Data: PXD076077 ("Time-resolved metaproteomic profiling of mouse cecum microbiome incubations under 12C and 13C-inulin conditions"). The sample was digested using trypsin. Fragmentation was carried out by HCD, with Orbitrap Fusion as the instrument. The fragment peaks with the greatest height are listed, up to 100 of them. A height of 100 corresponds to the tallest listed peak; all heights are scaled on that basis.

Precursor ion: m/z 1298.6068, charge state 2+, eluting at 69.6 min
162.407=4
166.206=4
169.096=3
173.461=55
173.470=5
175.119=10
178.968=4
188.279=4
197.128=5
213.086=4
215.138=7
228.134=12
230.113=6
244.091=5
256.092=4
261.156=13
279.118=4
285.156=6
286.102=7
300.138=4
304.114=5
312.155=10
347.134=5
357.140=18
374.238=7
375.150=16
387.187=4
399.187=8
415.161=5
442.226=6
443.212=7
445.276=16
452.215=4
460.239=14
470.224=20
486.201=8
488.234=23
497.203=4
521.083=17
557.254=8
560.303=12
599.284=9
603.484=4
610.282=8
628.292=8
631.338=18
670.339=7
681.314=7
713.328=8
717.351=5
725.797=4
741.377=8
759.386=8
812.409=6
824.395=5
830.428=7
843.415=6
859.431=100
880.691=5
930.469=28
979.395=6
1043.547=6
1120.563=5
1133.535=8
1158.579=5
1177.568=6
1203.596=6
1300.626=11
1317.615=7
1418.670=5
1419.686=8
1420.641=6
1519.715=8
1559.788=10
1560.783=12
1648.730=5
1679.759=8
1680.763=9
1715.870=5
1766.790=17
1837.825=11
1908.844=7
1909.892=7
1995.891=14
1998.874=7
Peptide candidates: {"ASDTIISAASC[Carbamidomethyl]TTNC[Carbamidomethyl]LAPMADALNK": 0.99}
Formula: C105H178N30O40S3 | Theoretical neutral mass: 2595.1979 Da | Precursor mass error: +0.5 ppm | Cleavages seen: 19 of 24 | Precursor neutral mass: 2595.199 Da
Fragment matches:
* 169.10 = internal AP
* 197.13 = internal TI-H2O
* 215.14 = internal TI
* 228.13 = internal LN
* 230.11 = internal SAA
* 256.09 = b3-H2O
* 261.16 = y2
* 286.10 = internal SDT-H2O
* 300.14 = internal APM
* 304.11 = internal SDT
* 357.14 = b4-H2O
* 374.24 = y3
* 375.15 = b4
* 415.16 = internal PMAD
* 445.28 = y4
* 460.24 = a5
* 470.22 = b5-H2O
* 486.20 = internal PMADA
* 488.23 = b5
* 560.30 = y5
* 599.28 = internal PMADAL
* 631.34 = y6
* 670.34 = b7-H2O
* 741.38 = b8-H2O
* 759.39 = b8
* 812.41 = b9-H2O
* 830.43 = b9
* 859.43 = y8
* 930.47 = y9
* 1043.55 = y10
* 1203.60 = y11
* 1317.62 = y12
* 1418.67 = y13
* 1519.72 = y14
* 1648.73 = b16-H2O
* 1679.76 = y15
* 1680.76 = y15 13C
* 1766.79 = y16
* 1837.83 = y17
* 1908.84 = y18
* 1995.89 = y19